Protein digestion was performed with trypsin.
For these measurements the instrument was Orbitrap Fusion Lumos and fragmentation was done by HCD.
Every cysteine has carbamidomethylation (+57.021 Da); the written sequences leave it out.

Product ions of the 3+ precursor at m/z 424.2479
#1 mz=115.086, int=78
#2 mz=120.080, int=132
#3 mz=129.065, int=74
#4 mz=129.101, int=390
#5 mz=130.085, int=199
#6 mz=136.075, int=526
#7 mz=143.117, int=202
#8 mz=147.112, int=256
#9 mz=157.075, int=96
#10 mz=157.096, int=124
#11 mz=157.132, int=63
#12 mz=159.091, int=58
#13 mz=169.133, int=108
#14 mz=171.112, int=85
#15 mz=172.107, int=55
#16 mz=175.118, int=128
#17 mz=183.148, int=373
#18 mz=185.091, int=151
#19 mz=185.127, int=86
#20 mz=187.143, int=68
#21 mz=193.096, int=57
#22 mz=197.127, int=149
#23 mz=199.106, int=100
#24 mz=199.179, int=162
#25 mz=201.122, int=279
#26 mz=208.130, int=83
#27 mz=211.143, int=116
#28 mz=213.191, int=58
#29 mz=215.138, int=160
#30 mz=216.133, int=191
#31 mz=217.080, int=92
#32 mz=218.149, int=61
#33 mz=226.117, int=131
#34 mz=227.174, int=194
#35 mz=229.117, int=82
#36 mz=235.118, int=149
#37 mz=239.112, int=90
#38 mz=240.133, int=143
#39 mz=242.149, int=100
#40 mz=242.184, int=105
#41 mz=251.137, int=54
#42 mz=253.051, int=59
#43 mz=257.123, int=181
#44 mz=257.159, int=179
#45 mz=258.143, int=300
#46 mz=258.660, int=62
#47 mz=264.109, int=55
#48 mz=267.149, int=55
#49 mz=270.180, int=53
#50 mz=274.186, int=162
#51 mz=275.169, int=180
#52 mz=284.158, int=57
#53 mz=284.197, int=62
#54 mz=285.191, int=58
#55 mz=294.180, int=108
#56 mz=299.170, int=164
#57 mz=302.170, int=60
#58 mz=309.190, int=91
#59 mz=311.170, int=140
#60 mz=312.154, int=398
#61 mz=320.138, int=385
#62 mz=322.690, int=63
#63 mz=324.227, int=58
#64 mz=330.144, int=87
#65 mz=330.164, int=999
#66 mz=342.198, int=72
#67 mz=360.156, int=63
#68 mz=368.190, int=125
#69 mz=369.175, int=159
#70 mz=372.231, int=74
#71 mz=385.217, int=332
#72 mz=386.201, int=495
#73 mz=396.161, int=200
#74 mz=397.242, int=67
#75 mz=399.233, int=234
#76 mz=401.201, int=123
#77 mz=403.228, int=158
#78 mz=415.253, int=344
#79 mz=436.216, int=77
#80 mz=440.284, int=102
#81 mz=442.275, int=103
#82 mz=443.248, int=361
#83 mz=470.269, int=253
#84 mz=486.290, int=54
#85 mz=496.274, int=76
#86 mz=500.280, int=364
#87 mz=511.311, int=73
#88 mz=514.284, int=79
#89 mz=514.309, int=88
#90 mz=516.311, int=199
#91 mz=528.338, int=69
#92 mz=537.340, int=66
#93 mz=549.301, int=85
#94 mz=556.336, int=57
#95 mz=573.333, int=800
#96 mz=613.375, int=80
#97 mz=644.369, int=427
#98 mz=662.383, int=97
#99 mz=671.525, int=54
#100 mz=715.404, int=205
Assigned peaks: y1 +K = 147.112, y2 +Q = 275.169, y3 +Q = 403.228, y4 +L = 516.311, y4²⁺ = 258.660, y5 +G = 573.333, y6 +A = 644.369, y6²⁺ = 322.690, y7 +A = 715.404, b2 +LT = 215.138, b3 +D = 330.164, b4 +I = 443.248, b5 +L = 556.336, y1-H2O = 129.101, y1-NH3 = 130.085, y2-H2O = 257.159, y2-NH3 = 258.143, y3-H2O = 385.217, y3-NH3 = 386.201, b2-H2O = 197.127, b3-H2O = 312.154, a2 = 187.143, a3 = 302.170, a4 = 415.253, a5 = 528.338, internal-AGL = 242.149, internal-GLQ = 299.170, internal-DIL = 342.198
Interpretation: LTDILAAGLQQK [almost certain]
Theoretical neutral mass: 1269.7293 Da | Mass error: -5.8 ppm | Bond coverage: 10 of 11 | Observed mass: 1269.722 Da | Order not fixed by the main ion series: L1-T2